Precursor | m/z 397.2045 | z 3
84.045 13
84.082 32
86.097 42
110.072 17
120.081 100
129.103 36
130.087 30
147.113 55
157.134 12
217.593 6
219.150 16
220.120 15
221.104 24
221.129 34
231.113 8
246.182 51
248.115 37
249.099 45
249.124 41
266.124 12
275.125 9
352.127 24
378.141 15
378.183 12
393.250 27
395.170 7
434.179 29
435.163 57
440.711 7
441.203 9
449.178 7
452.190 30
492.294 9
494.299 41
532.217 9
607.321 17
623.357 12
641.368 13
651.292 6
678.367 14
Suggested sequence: QHEGPFTFVK, very strong, 99%
Calculated mass: 1188.5928 Da
Precursor mass error: -0.9 ppm
Explained intensity: 78%
Cleavages seen: 8 of 9
Source protein: Levodione reductase (FUG_LOCUS331711, A0A2H3HNZ4)
Protein positions: 54-63
Interpreted peaks: y1 147.113, y2 246.182, y3 393.250, y4 494.299, y5 641.368, b2 266.124, b3 395.170, b4 452.190, b5(2+) 275.125, y1-H2O 129.103, y1-NH3 130.087, y5-H2O 623.357, b2-H2O 248.115, b2-NH3 249.099, b3-NH3 378.141, b4-H2O 434.179, b4-NH3 435.163, b4-H2O(2+) 217.593, b5-NH3 532.217, internal-FT-CO 221.129, internal-FT-H2O 231.113, internal-FT 249.124, imm. E-H2O 84.045, imm. K-NH3 84.082, imm. H 110.072, imm. F 120.081

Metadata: Organism(s): Fusarium graminearum. Experimental condition: extract: stress granule-enriched fraction. Protease used: trypsin. The experiment used Q Exactive as its mass spectrometer.